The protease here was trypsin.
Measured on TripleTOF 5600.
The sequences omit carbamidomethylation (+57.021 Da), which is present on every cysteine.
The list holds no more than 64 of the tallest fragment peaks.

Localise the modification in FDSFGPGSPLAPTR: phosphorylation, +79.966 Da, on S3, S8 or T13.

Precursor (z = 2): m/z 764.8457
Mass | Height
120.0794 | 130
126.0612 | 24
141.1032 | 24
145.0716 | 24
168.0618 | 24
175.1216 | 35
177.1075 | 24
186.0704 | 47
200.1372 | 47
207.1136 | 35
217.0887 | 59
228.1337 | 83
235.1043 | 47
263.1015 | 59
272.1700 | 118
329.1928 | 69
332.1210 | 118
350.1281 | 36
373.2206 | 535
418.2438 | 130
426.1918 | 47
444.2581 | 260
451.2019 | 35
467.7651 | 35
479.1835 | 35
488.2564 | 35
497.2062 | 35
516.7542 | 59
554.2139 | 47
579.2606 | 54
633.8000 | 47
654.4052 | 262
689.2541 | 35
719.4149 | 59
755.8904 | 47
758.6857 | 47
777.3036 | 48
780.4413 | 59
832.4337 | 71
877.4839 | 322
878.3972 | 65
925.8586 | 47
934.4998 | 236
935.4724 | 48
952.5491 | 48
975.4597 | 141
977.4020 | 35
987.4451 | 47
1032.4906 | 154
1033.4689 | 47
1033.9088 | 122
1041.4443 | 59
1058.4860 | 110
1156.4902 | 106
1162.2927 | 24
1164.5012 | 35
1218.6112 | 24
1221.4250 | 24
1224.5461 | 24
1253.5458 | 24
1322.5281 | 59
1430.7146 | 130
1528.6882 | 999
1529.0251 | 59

The ion evidence from y8+ at 878.3972, y9+ at 975.4597 and y10+ at 1032.4906 matches a modified S8 and not a modification on S3. The fragment evidence, y3+ at 373.2206, y4+ at 444.2581 and y6+ at 654.4052, agrees with S8 but not with T13. Localized to S8: FDSFGPGS(ph)PLAPTR.

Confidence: very strong, 99%
Fragment annotation:
1528.6882 prec+
373.2206 y3+
877.4839 y9-H3PO4+
654.4052 y6+
444.2581 y4+
934.4998 y10-H3PO4+
1032.4906 y10+
975.4597 y9+
120.0794 immonium F
332.1210 b3-H2O+
1058.4860 b11-H3PO4+
1156.4902 b11+
878.3972 y8+
263.1015 b2+
516.7542 y10++
780.4413 y8-H3PO4+
235.1043 a2+
554.2139 b5+
633.8000 y12++
987.4451 b10-H3PO4+
350.1281 b3+
175.1216 y1+
467.7651 y10-H3PO4++
479.1835 b4-H2O+
497.2062 b4+
1253.5458 b12+